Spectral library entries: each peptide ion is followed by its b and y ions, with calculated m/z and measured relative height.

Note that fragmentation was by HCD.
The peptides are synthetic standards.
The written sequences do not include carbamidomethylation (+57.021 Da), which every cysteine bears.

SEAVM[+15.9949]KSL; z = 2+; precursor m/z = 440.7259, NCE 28
#1 132.102(9) = y1
#2 217.082(100) = b2
#3 219.134(5) = y2
#4 288.119(29) = b3
#5 297.170(5) = y5^2+
#6 331.663(1) = b6^2+
#7 332.689(10) = y6^2+
#8 347.229(23) = y3
#9 387.187(4) = b4
#10 494.264(44) = y4
#11 534.223(2) = b5
#12 593.333(30) = y5
#13 662.318(3) = b6
#14 664.370(92) = y6
#15 749.350(7) = b7
#16 793.412(2) = y7

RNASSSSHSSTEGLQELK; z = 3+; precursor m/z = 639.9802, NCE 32
#1 147.113(65) = y1
#2 260.197(35) = y2
#3 414.191(53) = b8^2+
#4 457.707(71) = b9^2+
#5 501.223(12) = b10^2+
#6 516.253(6) = b5
#7 517.298(12) = y4
#8 603.284(24) = b6
#9 614.812(12) = y11^2+
#10 616.269(29) = b12^2+
#11 644.779(88) = b13^2+
#12 690.317(100) = b7
#13 701.321(59) = b14^2+
#14 745.360(6) = y14^2+
#15 765.351(47) = b15^2+
#16 816.446(35) = y7
#17 827.375(18) = b8
#18 829.872(65) = b16^2+
#19 886.414(12) = b17^2+
#20 917.494(29) = y8
#21 1004.526(53) = y9
#22 1091.558(71) = y10

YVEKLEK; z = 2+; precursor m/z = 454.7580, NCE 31
#1 147.113(21) = y1
#2 263.139(21) = b2
#3 276.155(7) = y2
#4 373.226(9) = y6^2+
#5 389.239(25) = y3
#6 392.182(6) = b3
#7 517.334(20) = y4
#8 633.361(7) = b5
#9 646.377(100) = y5
#10 745.445(59) = y6
#11 762.403(6) = b6

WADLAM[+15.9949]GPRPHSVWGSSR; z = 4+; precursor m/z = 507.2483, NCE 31
#1 175.119(16) = y1
#2 258.124(9) = b2
#3 296.646(7) = y5^2+
#4 349.183(7) = y3
#5 373.151(6) = b3
#6 406.204(49) = y4
#7 490.574(3) = y13^3+
#8 506.752(3) = y9^2+
#9 514.253(15) = y14^3+
#10 551.947(17) = y15^3+
#11 557.272(3) = b5
#12 584.802(4) = y10^2+
#13 590.290(22) = y16^3+
#14 592.284(100) = y5
#15 613.969(24) = y17^3+
#16 624.801(8) = b11^2+
#17 633.329(13) = y11^2+
#18 661.839(53) = y12^2+
#19 691.352(16) = y6
#20 717.851(2) = b13^2+
#21 735.357(30) = y13^2+
#22 770.875(35) = y14^2+
#23 778.384(12) = y7
#24 827.418(7) = y15^2+
#25 884.931(3) = y16^2+
#26 1012.496(3) = y9

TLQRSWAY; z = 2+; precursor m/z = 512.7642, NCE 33
#1 182.081(98) = y1
#2 215.139(16) = b2
#3 253.118(27) = y2
#4 386.709(2) = b6^2+
#5 422.227(2) = b7^2+
#6 499.299(11) = b4
#7 586.331(16) = b5
#8 682.331(16) = y5
#9 772.410(36) = b6
#10 810.389(100) = y6
#11 843.447(49) = b7
#12 923.473(9) = y7

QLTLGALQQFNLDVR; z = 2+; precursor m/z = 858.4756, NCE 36
#1 175.119(22) = y1
#2 242.150(30) = b2
#3 274.187(100) = y2
#4 343.198(19) = b3
#5 389.214(8) = y3
#6 456.282(2) = b4
#7 502.298(4) = y4
#8 584.340(2) = b6
#9 616.341(11) = y5
#10 763.410(15) = y6
#11 891.468(22) = y7
#12 1019.527(29) = y8
#13 1132.611(26) = y9
#14 1203.648(14) = y10
#15 1260.670(49) = y11
#16 1373.754(14) = y12
#17 1474.801(14) = y13